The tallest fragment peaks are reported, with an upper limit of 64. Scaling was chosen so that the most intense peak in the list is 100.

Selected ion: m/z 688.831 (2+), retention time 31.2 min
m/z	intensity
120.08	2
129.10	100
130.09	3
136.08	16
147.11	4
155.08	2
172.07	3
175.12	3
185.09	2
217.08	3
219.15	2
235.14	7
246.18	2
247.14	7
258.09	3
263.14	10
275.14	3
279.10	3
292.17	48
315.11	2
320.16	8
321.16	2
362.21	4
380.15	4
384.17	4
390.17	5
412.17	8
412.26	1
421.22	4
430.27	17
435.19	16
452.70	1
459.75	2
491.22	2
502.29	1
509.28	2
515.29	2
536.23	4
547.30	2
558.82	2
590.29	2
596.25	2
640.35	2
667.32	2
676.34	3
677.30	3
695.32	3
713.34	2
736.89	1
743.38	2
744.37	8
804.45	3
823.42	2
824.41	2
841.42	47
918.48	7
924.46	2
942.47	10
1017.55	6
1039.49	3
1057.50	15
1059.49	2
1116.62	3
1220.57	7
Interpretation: [+57.0215]-VYDTPGPC[+57.0215]PSVK
Match probability: 85%
Also possible: something unlisted, 15%
PTMs: carbamidomethylation on the N-terminus and carbamidomethylation on C8
Molecular formula: C60H93N15O20S
Monoisotopic mass: 1375.6442 Da
Explained intensity: 76%
Backbone bonds with an ion: 9 of 11
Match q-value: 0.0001
Measured neutral mass: 1375.647 Da
Residues whose order the peaks leave open: G6-P7, P9-S10
Peak annotations:
- a1, 129.10
- y1-NH3, 130.09
- Y immonium, 136.08
- y1, 147.11
- internal-PG, 155.08
- internal-PS, 185.09
- internal-DT, 217.08
- y2, 246.18
- internal-PC[+57.0215], 258.09
- internal-YD, 279.10
- a2, 292.17
- internal-GPC[+57.0215], 315.11
- b2, 320.16
- internal-YDT, 380.15
- internal-PGPC[+57.0215], 412.17
- y4-H2O, 412.26
- y8++, 421.22
- y4, 430.27
- b3, 435.19
- b4, 536.23
- y5, 590.29
- internal-PGPC[+57.0215]PS, 596.25
- y7, 744.37
- y8, 841.42
- y9-H2O, 924.46
- y9, 942.47
- y10-H2O, 1039.49
- y10, 1057.50
- y11, 1220.57

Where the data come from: organism=Sus scrofa domesticus. Recorded for this sample: material: decellularized heart extracellular matrix hydrogel. Proteins were subjected to digestion with trypsin. Spectra were recorded on Q Exactive HF using HCD fragmentation.